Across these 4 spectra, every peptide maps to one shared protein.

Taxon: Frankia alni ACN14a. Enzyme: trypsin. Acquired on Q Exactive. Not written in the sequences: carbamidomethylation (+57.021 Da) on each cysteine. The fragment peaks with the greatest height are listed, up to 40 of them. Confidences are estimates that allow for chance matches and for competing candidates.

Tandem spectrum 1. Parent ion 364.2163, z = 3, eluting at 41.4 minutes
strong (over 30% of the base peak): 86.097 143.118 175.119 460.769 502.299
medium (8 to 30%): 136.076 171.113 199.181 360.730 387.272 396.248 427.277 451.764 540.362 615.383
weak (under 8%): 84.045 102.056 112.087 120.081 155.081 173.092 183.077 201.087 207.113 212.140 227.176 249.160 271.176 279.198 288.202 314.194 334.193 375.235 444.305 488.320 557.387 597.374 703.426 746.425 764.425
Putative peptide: GIEAYLLRR - 0.99
Marked peaks:
  84.045 E-H2O immonium
  86.097 L/I immonium
  102.056 E immonium
  112.087 R-NH3 immonium
  136.076 Y immonium
  143.118 a2
  171.113 b2
  173.092 int EA-CO
  175.119 y1
  183.077 int EA-H2O
  199.181 int LL-CO
  201.087 int EA
  227.176 int LL
  279.198 y4++
  314.194 y2-NH3
  360.730 y5++
  396.248 y6++
  427.277 y3-NH3
  444.305 y3
  451.764 y7-H2O++
  460.769 y7++
  540.362 y4-NH3
  557.387 y4
  703.426 y5-NH3

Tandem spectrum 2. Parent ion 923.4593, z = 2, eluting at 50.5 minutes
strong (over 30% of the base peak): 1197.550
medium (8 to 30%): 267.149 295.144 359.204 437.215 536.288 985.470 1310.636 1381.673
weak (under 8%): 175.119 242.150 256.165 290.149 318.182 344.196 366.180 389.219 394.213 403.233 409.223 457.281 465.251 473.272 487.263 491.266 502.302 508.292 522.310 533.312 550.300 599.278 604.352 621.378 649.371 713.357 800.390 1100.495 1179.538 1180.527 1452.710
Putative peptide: FFVAALPDGQSPEQPSR - 0.99
Marked peaks:
  175.119 y1
  242.150 int VAA
  256.165 int AAL
  267.149 a2
  295.144 b2
  318.182 int FVA
  359.204 y3
  389.219 int FVAA
  394.213 b3
  465.251 b4
  487.263 y4
  508.292 a5
  536.288 b5
  599.278 y11++
  621.378 a6
  649.371 b6
  713.357 y6
  800.390 y7
  985.470 y9
  1100.495 y10
  1179.538 y11-H2O
  1180.527 y11-NH3
  1197.550 y11
  1310.636 y12
  1381.673 y13
  1452.710 y14

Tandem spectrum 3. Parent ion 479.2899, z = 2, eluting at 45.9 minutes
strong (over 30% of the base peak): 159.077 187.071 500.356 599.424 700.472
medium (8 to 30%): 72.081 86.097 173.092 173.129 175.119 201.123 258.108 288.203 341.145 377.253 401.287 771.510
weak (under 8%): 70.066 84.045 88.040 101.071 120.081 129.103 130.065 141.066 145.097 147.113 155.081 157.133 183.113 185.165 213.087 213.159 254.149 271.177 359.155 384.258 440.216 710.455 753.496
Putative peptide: DAATVVLLR - 0.99
Marked peaks:
  72.081 V immonium
  86.097 L/I immonium
  88.040 a1
  145.097 int AT-CO
  155.081 int AT-H2O
  159.077 a2
  173.092 int AT
  173.129 int TV-CO
  175.119 y1
  183.113 int TV-H2O
  185.165 int VL-CO
  187.071 b2
  201.123 int TV
  213.159 int VL
  258.108 b3
  271.177 y2-NH3
  288.203 y2
  341.145 b4-H2O
  359.155 b4
  377.253 y7-H2O++
  384.258 y3-NH3
  401.287 y3
  440.216 b5-H2O
  500.356 y4
  599.424 y5
  700.472 y6
  753.496 y7-H2O
  771.510 y7

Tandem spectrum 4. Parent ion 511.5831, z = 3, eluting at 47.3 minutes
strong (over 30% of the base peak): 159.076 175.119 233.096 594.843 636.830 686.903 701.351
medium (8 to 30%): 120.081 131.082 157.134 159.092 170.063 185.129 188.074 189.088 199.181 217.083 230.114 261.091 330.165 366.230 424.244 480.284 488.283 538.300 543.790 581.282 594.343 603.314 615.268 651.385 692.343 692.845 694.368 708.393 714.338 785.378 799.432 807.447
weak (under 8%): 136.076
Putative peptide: MEWMRPVDALER - 0.99
Marked peaks:
  157.134 int AL-CO
  159.092 W immonium
  175.119 y1
  185.129 int AL
  233.096 a2
  261.091 b2
  488.283 y4
  543.790 y9++
  603.314 y5
  636.830 y10++
  692.343 y11-H2O++
  692.845 y11-NH3++
  701.351 y11++
  799.432 y7

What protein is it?
Nudix hydrolase domain-containing protein (FRAAL6553, Q0RBK8).

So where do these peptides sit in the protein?
DAATVVLLR (3-11), GIEAYLLRR (18-26), FFVAALPDGQSPEQPSR (173-189), MEWMRPVDALER (194-205).

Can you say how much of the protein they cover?
47 of the 294 residues, or 16%.